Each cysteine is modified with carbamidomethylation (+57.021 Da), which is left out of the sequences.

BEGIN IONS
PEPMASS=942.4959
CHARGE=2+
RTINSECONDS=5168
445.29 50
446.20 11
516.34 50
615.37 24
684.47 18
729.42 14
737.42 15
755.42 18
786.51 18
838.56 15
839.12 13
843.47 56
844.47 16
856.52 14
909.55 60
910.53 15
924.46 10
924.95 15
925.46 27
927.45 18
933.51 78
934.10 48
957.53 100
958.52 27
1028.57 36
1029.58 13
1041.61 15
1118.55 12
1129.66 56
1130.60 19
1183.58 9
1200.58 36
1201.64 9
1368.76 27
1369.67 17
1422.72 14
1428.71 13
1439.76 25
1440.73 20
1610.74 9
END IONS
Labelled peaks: {"y_4+": 445.29, "y_5+ +A": 516.34, "y_6+ +V": 615.37, "y_7+ +N": 729.42, "y_8+ +G": 786.51, "y_9+ +G": 843.47, "y_10+ +N": 957.53, "y_11+ +A": 1028.57, "y_12+ +T": 1129.66, "y_13+ +A": 1200.58, "y_15+ +DL": 1428.71, "b_7+": 684.47, "b_8+ +A": 755.42, "b_9+ +T": 856.52, "b_10+ +A": 927.45, "b_11+ +N": 1041.61, "b_15+": 1368.76, "b_16+ +A": 1439.76, "b_18+ +GN": 1610.74, "y_13-NH3+": 1183.58, "b_8-H2O+": 737.42, "b_9-H2O+": 838.56, "b_10-H2O+": 909.55, "b_16-NH3+": 1422.72, "prec-H2O++": 933.51, "y_4+ 13C": 446.20, "y_9+ 13C": 844.47, "b_10-H2O+ 13C": 910.53, "y_10+ 13C": 958.52, "y_11+ 13C": 1029.58, "y_12+ 13C": 1130.60, "y_13+ 13C": 1201.64, "b_15+ 13C": 1369.67, "b_16+ 13C": 1440.73}
Proposed peptide: GSVIVDLATANGGNVAGNVR 99%
Formula: C78H134N26O28; Calculated monoisotopic mass: 1882.9861 Da; Error: -4.7 ppm; Bonds covered: 12 of 19; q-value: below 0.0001; Neutral mass: 1882.977 Da

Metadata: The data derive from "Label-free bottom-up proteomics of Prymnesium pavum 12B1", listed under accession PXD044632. The sample analysed here came from Prymnesium parvum. The sample: strain: 12B1; material: lyophilized cell pellet; extract: tryptic peptides (urea/SDS lysate). enzyme=trypsin. Instrument = Orbitrap Fusion; fragmentation = CID. Fragment tolerance: 0.5 m/z.